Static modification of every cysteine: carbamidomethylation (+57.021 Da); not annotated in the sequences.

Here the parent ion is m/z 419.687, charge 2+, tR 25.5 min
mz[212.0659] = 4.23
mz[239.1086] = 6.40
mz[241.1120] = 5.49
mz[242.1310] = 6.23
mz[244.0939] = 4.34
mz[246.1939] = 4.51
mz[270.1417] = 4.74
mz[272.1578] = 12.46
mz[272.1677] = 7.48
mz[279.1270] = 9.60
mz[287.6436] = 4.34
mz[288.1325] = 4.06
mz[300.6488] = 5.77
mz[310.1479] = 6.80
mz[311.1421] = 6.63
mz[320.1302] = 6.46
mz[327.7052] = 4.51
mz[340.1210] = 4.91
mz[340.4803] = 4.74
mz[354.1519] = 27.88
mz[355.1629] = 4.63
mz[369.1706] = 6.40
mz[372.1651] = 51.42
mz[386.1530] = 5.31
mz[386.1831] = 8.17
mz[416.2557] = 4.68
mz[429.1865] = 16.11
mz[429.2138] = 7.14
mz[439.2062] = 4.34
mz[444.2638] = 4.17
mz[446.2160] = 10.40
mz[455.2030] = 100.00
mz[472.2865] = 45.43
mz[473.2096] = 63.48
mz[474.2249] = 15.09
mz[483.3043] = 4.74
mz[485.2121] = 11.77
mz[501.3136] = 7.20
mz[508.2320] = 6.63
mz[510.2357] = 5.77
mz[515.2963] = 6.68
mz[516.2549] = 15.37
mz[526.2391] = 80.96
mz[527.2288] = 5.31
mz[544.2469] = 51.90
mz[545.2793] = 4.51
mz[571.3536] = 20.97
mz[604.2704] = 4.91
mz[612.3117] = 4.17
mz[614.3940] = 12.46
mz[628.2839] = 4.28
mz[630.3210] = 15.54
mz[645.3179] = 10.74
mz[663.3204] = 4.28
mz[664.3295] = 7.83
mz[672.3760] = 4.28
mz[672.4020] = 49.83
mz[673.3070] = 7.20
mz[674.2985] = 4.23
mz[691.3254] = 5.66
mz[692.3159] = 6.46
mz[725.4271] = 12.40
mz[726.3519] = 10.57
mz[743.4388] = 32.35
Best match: SFHTAFE 98%
Formula: C39H51N9O12; Monoisotopic mass: 837.3657 Da; Share of listed intensity explained: 47%; Bonds covered: 5 of 6; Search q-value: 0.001; Organism: Caulobacter vibrioides; Observed mass: 837.359 Da; Residues whose order the peaks leave open: S1-F2
Ions assigned: 310.1479 -> HTA internal, 354.1519 -> b3-H2O, 372.1651 -> b3, 386.1831 -> FHT internal, 455.2030 -> b4-H2O, 473.2096 -> b4, 516.2549 -> a5, 526.2391 -> b5-H2O, 544.2469 -> b5, 604.2704 -> y5, 663.3204 -> a6, 673.3070 -> b6-H2O, 691.3254 -> b6

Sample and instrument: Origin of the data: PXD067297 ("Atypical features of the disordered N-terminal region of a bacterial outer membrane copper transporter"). Sample source (organism): Caulobacter vibrioides NA1000. Recorded for this sample: strain: NA1000; medium: PYE. Digestion enzyme: trypsin. The instrument in this experiment was timsTOF Pro.